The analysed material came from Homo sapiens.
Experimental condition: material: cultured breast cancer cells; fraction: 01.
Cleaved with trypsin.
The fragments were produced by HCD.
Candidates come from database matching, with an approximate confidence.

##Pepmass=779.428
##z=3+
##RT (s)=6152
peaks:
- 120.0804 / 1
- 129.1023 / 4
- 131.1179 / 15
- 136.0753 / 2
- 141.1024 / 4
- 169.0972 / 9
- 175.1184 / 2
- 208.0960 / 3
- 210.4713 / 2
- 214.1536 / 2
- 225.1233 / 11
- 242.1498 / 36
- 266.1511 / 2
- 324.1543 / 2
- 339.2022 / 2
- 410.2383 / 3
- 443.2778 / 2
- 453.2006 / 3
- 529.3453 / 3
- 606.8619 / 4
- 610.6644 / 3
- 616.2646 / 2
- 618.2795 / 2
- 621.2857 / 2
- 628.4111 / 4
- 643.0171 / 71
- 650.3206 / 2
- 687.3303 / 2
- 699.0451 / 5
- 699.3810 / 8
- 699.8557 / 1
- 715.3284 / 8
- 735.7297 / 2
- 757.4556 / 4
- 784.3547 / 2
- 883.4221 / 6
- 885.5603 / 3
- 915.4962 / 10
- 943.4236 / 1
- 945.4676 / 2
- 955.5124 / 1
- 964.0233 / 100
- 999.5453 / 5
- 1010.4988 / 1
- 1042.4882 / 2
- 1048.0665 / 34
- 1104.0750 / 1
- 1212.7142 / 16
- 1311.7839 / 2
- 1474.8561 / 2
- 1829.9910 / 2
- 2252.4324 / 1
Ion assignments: 136.0753 (imm(Y)); 141.1024 (int(PA-CO)); 169.0972 (int(PA)); 175.1184 (y1); 214.1536 (a2); 225.1233 (b2-NH3); 242.1498 (b2); 266.1511 (int(PAP)); 324.1543 (int(PPE)); 339.2022 (b3); 410.2383 (b4); 443.2778 (y8(2+)); 453.2006 (int(PPEE)); 529.3453 (y5); 606.8619 (y11(2+)); 616.2646 (int(PPEEY)); 618.2795 (int(PEEYV)); 621.2857 (int(PAPPEE)); 628.4111 (y6); 699.0451 (y19(3+)); 699.3810 (y19(3+)+i); 715.3284 (int(PPEEYV)); 757.4556 (y7); 885.5603 (y8); 915.4962 (y16(2+)); 955.5124 (y17-NH3(2+)); 964.0233 (y17(2+)); 999.5453 (y18(2+)); 1048.0665 (y19(2+)); 1212.7142 (y11); 1311.7839 (y12); 1474.8561 (y13); 1829.9910 (y16)
Top candidate: IQPAPPEEYVPMVKEVGLALR
ID confidence: 99%
Modified residues: none; Chemical formula: C107H174N26O30S; Calculated monoisotopic mass: 2335.2610 Da; Bonds covered: 12 of 20; Order not shown by the fragments: I1-Q2, P6-E8, P11-V13, G17-L20